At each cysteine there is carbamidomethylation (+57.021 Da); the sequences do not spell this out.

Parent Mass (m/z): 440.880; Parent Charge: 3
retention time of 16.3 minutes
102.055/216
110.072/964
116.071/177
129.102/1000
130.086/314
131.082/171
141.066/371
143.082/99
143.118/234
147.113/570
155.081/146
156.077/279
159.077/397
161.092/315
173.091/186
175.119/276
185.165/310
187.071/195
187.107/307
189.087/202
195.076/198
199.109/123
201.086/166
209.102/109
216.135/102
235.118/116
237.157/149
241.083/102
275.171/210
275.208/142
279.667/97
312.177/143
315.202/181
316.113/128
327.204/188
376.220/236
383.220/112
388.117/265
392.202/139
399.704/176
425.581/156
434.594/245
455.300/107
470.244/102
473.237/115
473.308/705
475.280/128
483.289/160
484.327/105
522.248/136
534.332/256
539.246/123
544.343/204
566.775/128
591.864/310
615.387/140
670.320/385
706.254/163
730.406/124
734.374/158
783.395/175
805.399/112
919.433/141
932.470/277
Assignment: TSAEDSDAAPTKK, 0.99
Molecular formula: C53H89N15O24 | Intensity explained: 36% | Cleavages seen: 8 of 12 | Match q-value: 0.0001 | Organism: Mus musculus | Neutral mass: 1319.618 Da | Order not fixed by the main ion series: T1-S2, A3-E4, D5-S6, P10-T11
Marked peaks: 147.113 (y1), 275.208 (y2), 473.308 (y4), 237.157 (y4(2+)), 544.343 (y5), 615.387 (y6), 730.406 (y7), 932.470 (y9), 566.775 (y11(2+)), 189.087 (b2), 706.254 (b7), 129.102 (y1-H2O), 130.086 (y1-NH3), 455.300 (y4-H2O), 522.248 (y10-H2O(2+)), 161.092 (a2), 316.113 (AED internal), 327.204 (PTK internal), 102.055 (immonium E)

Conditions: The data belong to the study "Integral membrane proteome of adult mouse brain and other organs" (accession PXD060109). The sample was sourced from Mus musculus. Peptides were generated by digestion with trypsin.